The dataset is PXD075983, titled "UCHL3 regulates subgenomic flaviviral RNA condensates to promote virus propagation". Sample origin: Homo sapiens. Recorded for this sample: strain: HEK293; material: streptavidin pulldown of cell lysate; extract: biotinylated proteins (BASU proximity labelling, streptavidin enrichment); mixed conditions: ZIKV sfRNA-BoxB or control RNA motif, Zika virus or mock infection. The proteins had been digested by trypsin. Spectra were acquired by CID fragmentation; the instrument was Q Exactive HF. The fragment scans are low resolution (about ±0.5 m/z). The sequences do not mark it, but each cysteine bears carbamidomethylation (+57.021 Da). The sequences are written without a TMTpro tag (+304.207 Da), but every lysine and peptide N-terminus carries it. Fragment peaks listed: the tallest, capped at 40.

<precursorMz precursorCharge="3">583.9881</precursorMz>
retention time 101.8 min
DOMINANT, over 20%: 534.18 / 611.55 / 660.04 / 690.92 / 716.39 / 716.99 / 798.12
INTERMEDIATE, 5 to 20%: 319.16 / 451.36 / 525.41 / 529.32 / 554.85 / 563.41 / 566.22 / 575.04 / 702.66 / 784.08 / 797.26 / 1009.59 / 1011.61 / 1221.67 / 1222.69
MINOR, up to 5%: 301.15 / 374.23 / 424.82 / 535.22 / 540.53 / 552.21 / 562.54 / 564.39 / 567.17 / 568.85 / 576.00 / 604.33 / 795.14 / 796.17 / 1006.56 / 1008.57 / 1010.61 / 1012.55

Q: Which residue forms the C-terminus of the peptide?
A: Histidine, symbol H.

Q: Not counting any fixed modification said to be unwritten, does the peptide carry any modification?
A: Nope.

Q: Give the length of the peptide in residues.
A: Residues: 11.

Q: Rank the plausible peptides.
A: EREEFLIPIYH
Est. probability: 99%

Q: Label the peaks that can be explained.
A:
301.15: y2-H2O
319.16: y2
424.82: b4++
529.32: y4
554.85: b6++
611.55: b7++
660.04: b8++
716.39: b9++
798.12: b10++
1221.67: b7
1222.69: b7 isotope

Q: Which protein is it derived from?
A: Acetyl-CoA carboxylase 1 (ACACA, Q13085), residues 2170 to 2180.

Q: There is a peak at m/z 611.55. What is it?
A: The ion observed at m/z 611.55 is b7++. It represents the first 7 residues (EREEFLI), charge 2+.

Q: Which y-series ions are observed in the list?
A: y2 and y4.

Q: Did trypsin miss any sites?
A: Cleavage was missed after R2, for a total of 1.